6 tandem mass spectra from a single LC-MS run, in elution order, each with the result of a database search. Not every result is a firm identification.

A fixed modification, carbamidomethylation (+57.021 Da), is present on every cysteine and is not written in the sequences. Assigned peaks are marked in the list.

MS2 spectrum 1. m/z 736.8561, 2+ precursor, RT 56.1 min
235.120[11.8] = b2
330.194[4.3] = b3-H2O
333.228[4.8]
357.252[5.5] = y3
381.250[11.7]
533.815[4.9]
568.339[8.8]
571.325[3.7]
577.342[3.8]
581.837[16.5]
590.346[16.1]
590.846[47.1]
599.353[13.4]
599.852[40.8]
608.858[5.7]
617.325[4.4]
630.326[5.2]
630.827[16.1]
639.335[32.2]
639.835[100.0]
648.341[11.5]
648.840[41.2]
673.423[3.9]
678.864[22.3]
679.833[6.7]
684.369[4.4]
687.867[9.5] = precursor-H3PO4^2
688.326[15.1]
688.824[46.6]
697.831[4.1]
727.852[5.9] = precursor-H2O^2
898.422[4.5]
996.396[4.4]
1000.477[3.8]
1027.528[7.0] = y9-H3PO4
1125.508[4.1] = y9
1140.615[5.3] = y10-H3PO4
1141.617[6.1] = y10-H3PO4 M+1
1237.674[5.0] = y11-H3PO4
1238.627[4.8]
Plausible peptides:
1. HPIS(+79.97)EELETPIK: toss-up, 60%
2. HPISEELET(+79.97)PIK: long shot, 30%
Too few site-determining ions to place the modification firmly.
Precursor neutral mass: 1471.698 Da

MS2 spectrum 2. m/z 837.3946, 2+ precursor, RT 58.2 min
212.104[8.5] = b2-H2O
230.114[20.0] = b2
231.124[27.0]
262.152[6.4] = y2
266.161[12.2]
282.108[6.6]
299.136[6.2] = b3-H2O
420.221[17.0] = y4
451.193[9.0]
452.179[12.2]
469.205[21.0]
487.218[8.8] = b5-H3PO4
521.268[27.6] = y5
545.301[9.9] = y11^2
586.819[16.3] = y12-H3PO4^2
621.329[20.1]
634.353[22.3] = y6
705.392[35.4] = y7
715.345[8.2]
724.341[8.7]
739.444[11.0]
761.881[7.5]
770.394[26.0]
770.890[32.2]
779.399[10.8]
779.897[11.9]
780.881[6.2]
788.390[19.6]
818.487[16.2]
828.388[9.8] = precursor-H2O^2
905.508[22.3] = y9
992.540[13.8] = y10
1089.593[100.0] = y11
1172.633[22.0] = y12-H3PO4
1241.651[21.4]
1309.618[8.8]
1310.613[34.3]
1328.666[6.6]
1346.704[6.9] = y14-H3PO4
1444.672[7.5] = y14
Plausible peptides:
1. QTSST(+79.97)PSSLALTSASR: very likely, 95%
Theoretical neutral mass: 1672.7669 Da; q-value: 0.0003; Precursor neutral mass: 1672.775 Da

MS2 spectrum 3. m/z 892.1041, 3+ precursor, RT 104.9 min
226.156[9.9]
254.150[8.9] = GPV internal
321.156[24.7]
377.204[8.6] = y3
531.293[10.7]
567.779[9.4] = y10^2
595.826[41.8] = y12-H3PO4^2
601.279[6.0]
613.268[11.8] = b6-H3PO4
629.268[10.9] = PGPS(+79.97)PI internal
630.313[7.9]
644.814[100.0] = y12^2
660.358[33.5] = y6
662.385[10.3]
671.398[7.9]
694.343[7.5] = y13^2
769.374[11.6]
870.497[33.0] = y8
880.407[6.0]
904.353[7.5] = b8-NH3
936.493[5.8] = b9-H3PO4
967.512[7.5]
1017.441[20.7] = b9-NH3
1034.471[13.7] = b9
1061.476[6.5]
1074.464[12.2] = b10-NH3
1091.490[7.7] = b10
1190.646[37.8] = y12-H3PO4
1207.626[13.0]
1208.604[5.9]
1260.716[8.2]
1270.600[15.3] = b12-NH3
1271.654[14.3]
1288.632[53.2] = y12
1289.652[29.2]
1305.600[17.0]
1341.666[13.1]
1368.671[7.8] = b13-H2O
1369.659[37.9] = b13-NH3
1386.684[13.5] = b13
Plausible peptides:
1. QDSRGS(+79.97)PLLGPVVPGPS(+79.97)PIPSVTEK: likely, 75%
2. QDS(+79.97)RGSPLLGPVVPGPS(+79.97)PIPSVTEK: long shot, 15%
Too few site-determining ions to place the modification firmly.
Precursor neutral mass: 2673.290 Da

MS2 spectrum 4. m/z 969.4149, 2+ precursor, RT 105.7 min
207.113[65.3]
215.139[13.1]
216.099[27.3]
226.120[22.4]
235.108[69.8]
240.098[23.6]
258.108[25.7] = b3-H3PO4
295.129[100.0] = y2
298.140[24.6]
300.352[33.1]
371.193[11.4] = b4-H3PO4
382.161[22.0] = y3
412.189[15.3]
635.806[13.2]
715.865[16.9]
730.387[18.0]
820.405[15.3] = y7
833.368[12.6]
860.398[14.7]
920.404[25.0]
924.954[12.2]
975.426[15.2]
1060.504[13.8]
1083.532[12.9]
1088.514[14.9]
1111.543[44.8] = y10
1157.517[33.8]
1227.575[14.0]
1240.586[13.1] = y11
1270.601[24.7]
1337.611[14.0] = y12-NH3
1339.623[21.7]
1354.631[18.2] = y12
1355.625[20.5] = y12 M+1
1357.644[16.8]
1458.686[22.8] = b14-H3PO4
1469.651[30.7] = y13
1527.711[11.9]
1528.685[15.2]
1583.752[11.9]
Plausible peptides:
1. TS(+79.97)SLDNEGPHPDLLSFE: toss-up, 50%
2. TSS(+79.97)LDNEGPHPDLLSFE: long shot, 35%
3. T(+79.97)SSLDNEGPHPDLLSFE: long shot, 15%
Too few site-determining ions to place the modification firmly.
Precursor neutral mass: 1936.815 Da

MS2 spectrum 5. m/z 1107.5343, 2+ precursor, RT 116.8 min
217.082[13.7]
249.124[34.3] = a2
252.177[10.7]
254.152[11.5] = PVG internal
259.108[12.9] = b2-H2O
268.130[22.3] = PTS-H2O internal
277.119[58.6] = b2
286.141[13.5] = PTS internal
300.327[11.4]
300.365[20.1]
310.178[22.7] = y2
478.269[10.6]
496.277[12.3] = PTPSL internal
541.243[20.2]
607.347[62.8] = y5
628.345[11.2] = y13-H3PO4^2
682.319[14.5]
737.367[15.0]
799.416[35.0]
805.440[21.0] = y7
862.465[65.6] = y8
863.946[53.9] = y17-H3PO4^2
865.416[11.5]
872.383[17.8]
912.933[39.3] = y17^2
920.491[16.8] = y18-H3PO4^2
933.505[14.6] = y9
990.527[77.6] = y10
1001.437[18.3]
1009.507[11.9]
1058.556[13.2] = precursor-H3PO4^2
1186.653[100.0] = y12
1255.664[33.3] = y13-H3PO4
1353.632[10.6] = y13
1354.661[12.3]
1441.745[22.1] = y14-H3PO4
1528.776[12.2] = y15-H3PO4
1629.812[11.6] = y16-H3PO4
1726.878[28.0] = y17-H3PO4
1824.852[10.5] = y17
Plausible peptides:
1. EFLPTSWS(+79.97)PVGAGPTPSLYK: near certain, 99%
Theoretical neutral mass: 2213.0446 Da; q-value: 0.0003; Precursor neutral mass: 2213.054 Da

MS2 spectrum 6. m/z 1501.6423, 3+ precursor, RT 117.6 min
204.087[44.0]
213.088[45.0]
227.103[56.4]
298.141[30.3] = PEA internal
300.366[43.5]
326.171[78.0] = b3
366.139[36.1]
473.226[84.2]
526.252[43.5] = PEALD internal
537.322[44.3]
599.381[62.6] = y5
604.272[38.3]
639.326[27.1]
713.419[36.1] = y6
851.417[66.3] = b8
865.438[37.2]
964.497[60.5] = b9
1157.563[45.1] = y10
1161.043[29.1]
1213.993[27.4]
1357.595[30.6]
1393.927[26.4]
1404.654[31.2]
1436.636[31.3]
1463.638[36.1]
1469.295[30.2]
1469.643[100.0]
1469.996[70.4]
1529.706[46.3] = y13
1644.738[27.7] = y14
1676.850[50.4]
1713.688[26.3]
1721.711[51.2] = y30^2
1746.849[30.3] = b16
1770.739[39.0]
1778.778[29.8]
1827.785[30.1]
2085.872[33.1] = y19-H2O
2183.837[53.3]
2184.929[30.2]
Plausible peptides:
1. VPEPEALDLPDDLNLDS(+79.97)EDKNGGEDTDNEEGEEENPLEIK: likely, 70%
2. VPEPEALDLPDDLNLDSEDKNGGEDT(+79.97)DNEEGEEENPLEIK: long shot, 20%
Too few site-determining ions to place the modification firmly.
Precursor neutral mass: 4501.905 Da

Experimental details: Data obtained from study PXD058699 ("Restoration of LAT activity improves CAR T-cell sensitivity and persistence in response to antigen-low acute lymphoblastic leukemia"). This one is from Homo sapiens. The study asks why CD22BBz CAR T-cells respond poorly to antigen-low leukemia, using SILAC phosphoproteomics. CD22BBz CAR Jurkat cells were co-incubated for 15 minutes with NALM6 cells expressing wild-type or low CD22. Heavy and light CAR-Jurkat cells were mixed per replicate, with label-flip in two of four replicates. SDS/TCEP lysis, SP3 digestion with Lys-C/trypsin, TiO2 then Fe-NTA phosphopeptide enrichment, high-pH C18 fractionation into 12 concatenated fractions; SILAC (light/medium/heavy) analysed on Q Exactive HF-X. Protein cleavage by trypsin. How were the spectra acquired? On Q Exactive HF-X, using HCD.